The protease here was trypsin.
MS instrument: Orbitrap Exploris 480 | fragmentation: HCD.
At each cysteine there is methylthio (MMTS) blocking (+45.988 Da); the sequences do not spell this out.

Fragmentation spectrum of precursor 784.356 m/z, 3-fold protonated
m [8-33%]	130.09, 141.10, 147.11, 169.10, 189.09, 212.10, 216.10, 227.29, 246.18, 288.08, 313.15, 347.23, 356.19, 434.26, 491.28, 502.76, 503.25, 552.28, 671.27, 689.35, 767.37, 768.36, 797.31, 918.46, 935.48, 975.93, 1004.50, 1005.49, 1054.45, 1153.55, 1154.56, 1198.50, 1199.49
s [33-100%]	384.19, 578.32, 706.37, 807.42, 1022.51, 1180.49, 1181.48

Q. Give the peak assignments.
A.
m/z 147.11: y1 +K
m/z 246.18: y2 +V
m/z 347.23: y3 +T
m/z 434.26: y4 +S
m/z 491.28: y5 +G
m/z 578.32: y6 +S
m/z 706.37: y7 +Q
m/z 807.42: y8 +T
m/z 935.48: y9 +Q
m/z 1022.51: y10 +S
m/z 1153.55: y11 +M
m/z 169.10: b2 +AP
m/z 384.19: b4 +NT
m/z 552.28: b6 +PA
m/z 767.37: b9 +SGA
m/z 1054.45: b12 +N[Deamidated]GD
m/z 1198.50: b14 +GS
m/z 130.09: y1-17
m/z 689.35: y7-17
m/z 918.46: y9-17
m/z 1004.50: y10-18
m/z 1005.49: y10-17
m/z 502.76: y10-18^2
m/z 503.25: y10-17^2
m/z 1180.49: b14-18
m/z 1181.48: b14-17
m/z 141.10: a2
m/z 356.19: a4
m/z 189.09: int. ST
m/z 212.10: int. PN
m/z 216.10: int. NT
m/z 288.08: int. N[Deamidated]GD
m/z 313.15: int. PNT
m/z 1154.56: y11+i
m/z 1199.49: b14+i

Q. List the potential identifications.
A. APNTPASGAN[Deamidated]GDGSMSQTQSGSTVK
Probability correct: 85%
Alternatives: something unlisted (15%)

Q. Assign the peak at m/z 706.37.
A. Ion: y7. m/z: 706.37. Corresponds to the last 7 residues (QSGSTVK), charge 1+.

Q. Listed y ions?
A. y1, y2, y3, y4, y5, y6, y7, y8, y9, y10 and y11.

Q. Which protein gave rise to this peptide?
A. Protease 1 (P15636, Achromobacter lyticus), residues 287 to 311.

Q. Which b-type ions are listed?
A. b2, b4, b6, b9, b12 and b14.